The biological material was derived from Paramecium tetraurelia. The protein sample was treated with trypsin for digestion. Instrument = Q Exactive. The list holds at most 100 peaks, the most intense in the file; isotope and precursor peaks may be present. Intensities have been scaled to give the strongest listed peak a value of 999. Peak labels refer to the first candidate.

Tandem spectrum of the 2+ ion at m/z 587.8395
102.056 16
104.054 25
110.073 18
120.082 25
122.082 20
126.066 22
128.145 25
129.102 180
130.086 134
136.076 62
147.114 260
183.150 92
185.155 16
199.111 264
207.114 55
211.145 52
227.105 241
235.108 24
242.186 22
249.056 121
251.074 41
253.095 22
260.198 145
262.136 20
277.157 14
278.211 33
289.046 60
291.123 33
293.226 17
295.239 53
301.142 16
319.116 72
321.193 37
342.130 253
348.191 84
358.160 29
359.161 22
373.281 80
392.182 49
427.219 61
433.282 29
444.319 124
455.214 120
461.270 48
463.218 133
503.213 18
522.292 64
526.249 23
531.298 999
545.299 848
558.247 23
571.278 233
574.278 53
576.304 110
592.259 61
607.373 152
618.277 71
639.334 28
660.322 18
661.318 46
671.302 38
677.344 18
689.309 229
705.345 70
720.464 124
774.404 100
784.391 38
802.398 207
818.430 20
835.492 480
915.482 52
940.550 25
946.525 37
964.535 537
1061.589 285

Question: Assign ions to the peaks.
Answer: 147.114 -> y1 +K, 260.198 -> y2 +I, 373.281 -> y3 +L, 444.319 -> y4 +A, 720.464 -> y6 +LY, 835.492 -> y7 +D, 964.535 -> y8 +E, 1061.589 -> y9 +P, 531.298 -> y9^2, 211.145 -> b2 +IP, 455.214 -> b4 +ED, 802.398 -> b7 +LYA, 915.482 -> b8 +L, 129.102 -> y1-H2O, 130.086 -> y1-NH3, 242.186 -> y2-H2O, 946.525 -> y8-H2O, 522.292 -> y9-H2O^2, 784.391 -> b7-H2O, 183.150 -> a2, 427.219 -> a4, 774.404 -> a7, 207.114 -> int. YA-CO, 227.105 -> int. PE, 235.108 -> int. YA, 277.157 -> int. LY, 342.130 -> int. PED, 348.191 -> int. LYA, 358.160 -> int. EDL, 392.182 -> int. DLY, 463.218 -> int. DLYA, 618.277 -> int. PEDLY, 102.056 -> E immonium, 136.076 -> Y immonium

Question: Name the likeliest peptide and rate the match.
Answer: {"IPEDLYALIK": 0.99}

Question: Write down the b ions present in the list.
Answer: b2, b4, b7 and b8.

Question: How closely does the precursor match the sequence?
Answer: The computed m/z is 587.8395; the error is therefore -0.1 ppm.

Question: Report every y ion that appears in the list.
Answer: y1, y2, y3, y4, y6, y7, y8 and y9.

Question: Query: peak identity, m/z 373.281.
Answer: The peak at m/z 373.281 comes from y3, that is, the last 3 residues (LIK), charge 1+.